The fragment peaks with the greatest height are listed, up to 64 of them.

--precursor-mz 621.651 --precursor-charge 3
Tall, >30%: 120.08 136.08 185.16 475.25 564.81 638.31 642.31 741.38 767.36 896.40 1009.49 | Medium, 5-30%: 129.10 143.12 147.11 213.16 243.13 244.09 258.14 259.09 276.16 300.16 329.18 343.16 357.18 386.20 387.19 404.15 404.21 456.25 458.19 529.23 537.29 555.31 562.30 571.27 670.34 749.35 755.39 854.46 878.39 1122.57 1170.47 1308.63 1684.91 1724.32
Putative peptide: VLGGEVDALLEEYAQEK, secure, 99%
Protein: RecQ-mediated genome instability protein 1 (RMI1, Q9H9A7); Measured neutral mass: 1861.931 Da
Annotation: 147.11 is y1 +K, 276.16 is y2 +E, 404.21 is y3 +Q, 475.25 is y4 +A, 638.31 is y5 +Y, 767.36 is y6 +E, 896.40 is y7 +E, 1009.49 is y8 +L, 1122.57 is y9 +L, 1308.63 is y11 +DA, 213.16 is b2 +VL, 456.25 is b5 +GGE, 555.31 is b6 +V, 670.34 is b7 +D, 741.38 is b8 +A, 854.46 is b9 +L, 129.10 is y1-H2O, 258.14 is y2-H2O, 386.20 is y3-H2O, 387.19 is y3-NH3, 749.35 is y6-H2O, 878.39 is y7-H2O, 185.16 is a2, 243.13 is int. LE, 244.09 is int. GGE, 259.09 is int. EE, 300.16 is int. DAL, 343.16 is int. GGEV, 357.18 is int. LGGE, 136.08 is Imm-Y

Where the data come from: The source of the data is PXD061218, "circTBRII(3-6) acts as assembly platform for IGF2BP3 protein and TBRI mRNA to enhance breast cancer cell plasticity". The sample was sourced from Homo sapiens. Conditions of this sample: strain: MDA-MB-231; material: cell lysate; extract: RNA pull-down with biotinylated antisense probe, on-bead tryptic digest. Digested with trypsin. The fragmentation method was HCD, and the measurements were made on Orbitrap Exploris 480.